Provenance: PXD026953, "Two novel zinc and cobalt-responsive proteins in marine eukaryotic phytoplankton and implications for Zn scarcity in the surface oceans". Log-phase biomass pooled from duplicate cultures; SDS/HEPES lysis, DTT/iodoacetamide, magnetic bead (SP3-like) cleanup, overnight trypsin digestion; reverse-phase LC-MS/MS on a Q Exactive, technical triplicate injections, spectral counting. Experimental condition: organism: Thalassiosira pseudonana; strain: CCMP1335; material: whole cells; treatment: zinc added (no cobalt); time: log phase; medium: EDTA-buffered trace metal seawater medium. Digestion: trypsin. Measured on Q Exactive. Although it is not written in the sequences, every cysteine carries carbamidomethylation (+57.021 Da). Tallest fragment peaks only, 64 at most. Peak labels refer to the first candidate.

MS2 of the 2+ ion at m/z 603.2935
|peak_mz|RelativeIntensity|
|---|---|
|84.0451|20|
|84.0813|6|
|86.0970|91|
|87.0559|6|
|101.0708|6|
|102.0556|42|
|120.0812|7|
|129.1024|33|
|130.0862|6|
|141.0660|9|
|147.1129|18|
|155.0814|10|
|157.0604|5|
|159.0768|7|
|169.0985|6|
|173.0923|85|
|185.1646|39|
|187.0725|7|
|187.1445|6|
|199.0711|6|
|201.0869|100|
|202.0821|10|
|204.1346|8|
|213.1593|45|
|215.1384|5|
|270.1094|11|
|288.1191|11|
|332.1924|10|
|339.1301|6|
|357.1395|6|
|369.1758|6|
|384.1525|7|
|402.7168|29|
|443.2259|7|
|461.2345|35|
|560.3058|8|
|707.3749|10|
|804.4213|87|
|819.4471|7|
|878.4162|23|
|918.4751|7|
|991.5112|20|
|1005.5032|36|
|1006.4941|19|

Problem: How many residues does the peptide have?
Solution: The peptide is 11 residues long.

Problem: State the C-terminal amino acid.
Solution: K, lysine.

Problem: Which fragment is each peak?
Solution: 147.1129 y1 +K, 332.1924 y3 +NA, 461.2345 y4 +E, 560.3058 y5 +V, 707.3749 y6 +F, 804.4213 y7 +P, 402.7168 y7²⁺, 918.4751 y8 +N, 1005.5032 y9 +S, 201.0869 b2 +AE, 288.1191 b3 +S, 129.1024 y1-H2O, 130.0862 y1-NH3, 443.2259 y4-H2O, 270.1094 b3-H2O, 384.1525 b4-H2O, 173.0923 a2, 202.0821 internal-SN, 84.0451 imm E-H2O, 84.0813 imm K-NH3, 87.0559 imm N, 102.0556 imm E, 120.0812 imm F

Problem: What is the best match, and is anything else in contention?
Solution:
- AESNPFVENAK (near certain, 99%)